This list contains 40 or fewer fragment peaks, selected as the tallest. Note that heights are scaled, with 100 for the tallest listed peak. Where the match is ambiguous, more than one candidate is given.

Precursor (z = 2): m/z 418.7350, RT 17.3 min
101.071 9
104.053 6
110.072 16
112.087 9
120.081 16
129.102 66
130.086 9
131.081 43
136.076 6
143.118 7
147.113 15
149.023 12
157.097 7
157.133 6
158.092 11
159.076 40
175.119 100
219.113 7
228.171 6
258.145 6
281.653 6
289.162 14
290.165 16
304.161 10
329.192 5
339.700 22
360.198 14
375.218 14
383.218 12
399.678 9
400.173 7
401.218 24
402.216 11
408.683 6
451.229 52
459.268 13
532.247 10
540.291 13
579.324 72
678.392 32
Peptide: SAVKFER, high
Mods: none | Calculated mass: 835.4552 Da | Mass error: +0.3 ppm | Bonds covered: 6 of 6 | Source protein: Uncharacterized protein (AXG93_3017s1260, A0A176WJJ2) | Position in protein: 91-97 | Precursor neutral mass: 835.455 Da
Interpreted peaks:
175.119,y_1
579.324,y_4
451.229,y_3
131.081,a_2
159.076,b_2
678.392,y_5
339.700,y_5^2
120.081,imm. F
290.165,y_4^2
375.218,y_6^2
158.092,y_1-17
304.161,y_2
112.087,imm. R-17
281.653,y_4-17^2
228.171,internal VK
258.145,b_3

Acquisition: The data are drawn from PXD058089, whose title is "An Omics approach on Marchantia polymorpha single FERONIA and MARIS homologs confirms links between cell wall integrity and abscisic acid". Sample organism: Marchantia polymorpha. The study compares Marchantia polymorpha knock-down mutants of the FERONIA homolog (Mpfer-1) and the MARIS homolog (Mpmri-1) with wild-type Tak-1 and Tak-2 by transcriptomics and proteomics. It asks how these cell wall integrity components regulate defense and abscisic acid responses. Enzymatic digestion was performed using trypsin. Acquired on Q Exactive Plus with HCD.